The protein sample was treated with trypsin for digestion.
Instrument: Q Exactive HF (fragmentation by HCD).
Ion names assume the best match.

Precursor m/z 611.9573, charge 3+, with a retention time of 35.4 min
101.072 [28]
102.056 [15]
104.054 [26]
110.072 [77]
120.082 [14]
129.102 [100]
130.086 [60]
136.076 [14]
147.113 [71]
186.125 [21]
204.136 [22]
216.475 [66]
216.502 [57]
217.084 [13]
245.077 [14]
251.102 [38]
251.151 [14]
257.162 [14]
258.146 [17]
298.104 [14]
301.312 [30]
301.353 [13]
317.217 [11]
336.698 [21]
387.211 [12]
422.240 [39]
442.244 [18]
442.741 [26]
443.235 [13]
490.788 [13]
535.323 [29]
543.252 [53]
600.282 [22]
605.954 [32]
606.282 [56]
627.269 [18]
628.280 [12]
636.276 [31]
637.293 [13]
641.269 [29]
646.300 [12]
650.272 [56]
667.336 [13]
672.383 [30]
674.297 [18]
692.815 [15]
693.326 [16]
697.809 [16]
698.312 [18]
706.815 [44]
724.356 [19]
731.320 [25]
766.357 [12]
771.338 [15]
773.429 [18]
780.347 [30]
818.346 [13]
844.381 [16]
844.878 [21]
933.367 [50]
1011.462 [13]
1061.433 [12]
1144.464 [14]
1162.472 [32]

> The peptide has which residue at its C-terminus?
Lysine (K)

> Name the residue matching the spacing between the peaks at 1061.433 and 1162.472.
The gap amounts to 101.039; the matching residue is threonine (T) at residue mass 101.048.

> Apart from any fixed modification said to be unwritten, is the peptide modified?
The answer is no.

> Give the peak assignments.
101.072 is Q immonium | 102.056 is a1 | 104.054 is M immonium | 110.072 is H immonium | 120.082 is F immonium | 129.102 is y1-H2O | 130.086 is y1-NH3 | 147.113 is y1 | 251.151 is int. HL | 257.162 is y2-H2O | 258.146 is y2-NH3 | 336.698 is y5++ | 422.240 is y3 | 442.244 is y7-H2O++ | 442.741 is y7-NH3++ | 535.323 is y4 | 543.252 is b4 | 605.954 is p-H2O+++ | 606.282 is p-NH3+++ | 641.269 is b11-H2O++ | 646.300 is a5 | 650.272 is b11++ | 672.383 is y5 | 674.297 is b5 | 697.809 is b12-H2O++ | 698.312 is b12-H2O++ isotope | 706.815 is b12++ | 731.320 is b6 | 771.338 is b13-H2O++ | 773.429 is y6 | 780.347 is b13++ | 818.346 is b7 | 844.381 is b14++ | 844.878 is b14++ isotope | 933.367 is b8 | 1061.433 is b9 | 1144.464 is b10-H2O | 1162.472 is b10

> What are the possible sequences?
EREQMGSDQTHLFQK
Certainty: very strong
Lower-ranked matches: none found

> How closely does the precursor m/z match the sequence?
That is an error of +1.4 ppm, since the calculated m/z is 611.9565.

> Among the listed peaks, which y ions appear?
y1, y3, y4, y5 and y6.